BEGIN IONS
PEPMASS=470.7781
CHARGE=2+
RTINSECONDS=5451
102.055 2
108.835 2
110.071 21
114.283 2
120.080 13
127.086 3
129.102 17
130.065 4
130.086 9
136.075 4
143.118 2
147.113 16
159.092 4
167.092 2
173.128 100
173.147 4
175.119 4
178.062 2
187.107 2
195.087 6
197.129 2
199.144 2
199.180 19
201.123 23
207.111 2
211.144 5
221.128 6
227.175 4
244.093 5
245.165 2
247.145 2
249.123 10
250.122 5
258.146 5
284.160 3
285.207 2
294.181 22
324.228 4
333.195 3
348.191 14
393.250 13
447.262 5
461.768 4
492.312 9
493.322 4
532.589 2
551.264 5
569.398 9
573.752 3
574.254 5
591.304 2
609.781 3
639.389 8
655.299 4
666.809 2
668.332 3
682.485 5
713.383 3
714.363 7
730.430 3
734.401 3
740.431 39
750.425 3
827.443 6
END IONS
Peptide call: SLTFVVFK 99%
Modified residues: none; Formula: C47H73N9O11; Theoretical neutral mass: 939.5430 Da; Error: -1.4 ppm; Intensity explained: 62%; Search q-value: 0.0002; Protein match: Carnitine O-palmitoyltransferase 1, liver isoform (Cpt1a, A0A8C2QKQ4); Position in protein: 456-463; Protein's organism: Cricetulus griseus; Neutral mass: 939.542 Da
Identified fragments: 120.08 imm(F), 129.10 y1-H2O, 130.09 y1-NH3, 147.11 y1, 173.13 a2, 199.14 internal VV, 201.12 b2, 221.13 internal TF-CO, 247.15 internal FV, 249.12 internal TF, 284.16 b3-H2O, 294.18 y2, 348.19 internal TFV, 393.25 y3, 447.26 internal TFVV, 461.77 p-H2O^2, 492.31 y4, 639.39 y5, 740.43 y6

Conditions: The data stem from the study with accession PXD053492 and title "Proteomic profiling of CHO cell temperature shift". The sample under study is from Cricetulus griseus. Sample conditions: strain: CHO-K1 (monoclonal antibody producing); material: cells; medium: SFM-II; treatment: 37 °C (no shift). Proteolytic enzyme: trypsin. These are HCD spectra acquired on Orbitrap Eclipse.